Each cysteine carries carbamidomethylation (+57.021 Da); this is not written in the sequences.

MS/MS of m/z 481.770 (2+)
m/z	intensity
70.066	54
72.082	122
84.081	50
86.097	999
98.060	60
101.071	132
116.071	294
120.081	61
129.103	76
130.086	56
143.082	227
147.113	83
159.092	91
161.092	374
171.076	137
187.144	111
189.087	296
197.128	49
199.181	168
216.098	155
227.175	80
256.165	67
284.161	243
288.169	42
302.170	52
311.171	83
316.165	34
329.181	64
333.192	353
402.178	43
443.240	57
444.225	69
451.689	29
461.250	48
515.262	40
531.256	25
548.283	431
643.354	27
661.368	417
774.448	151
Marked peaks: 84.081 K-NH3 immonium | 86.097 L/I immonium | 101.071 Q immonium | 129.103 y1-H2O+ | 130.086 y1-NH3+ | 147.113 y1+ | 159.092 W immonium | 161.092 a2+ | 171.076 b2-H2O+ | 189.087 b2+ | 199.181 int. II-CO | 216.098 int. SQ | 227.175 int. II | 284.161 b3-H2O+ | 302.170 b3+ | 311.171 int. ISQ-H2O | 316.165 y2-NH3+ | 329.181 int. ISQ | 333.192 y2+ | 402.178 int. SQW | 443.240 y3-H2O+ | 444.225 y3-NH3+ | 461.250 y3+ | 515.262 int. ISQW | 531.256 y4-NH3+ | 548.283 y4+ | 643.354 y5-H2O+ | 661.368 y5+ | 774.448 y6+
Peptide: STIISQWK (99%)
Modifications: none
Chemical formula: C44H71N11O13
Intensity explained: 81%
Bonds covered: 6 of 7
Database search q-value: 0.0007
Observed mass: 961.525 Da

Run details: Species listed for the study: Caenorhabditis elegans and Homo sapiens. Cleaved with trypsin. Fragmentation was carried out by HCD, with Q Exactive HF as the instrument.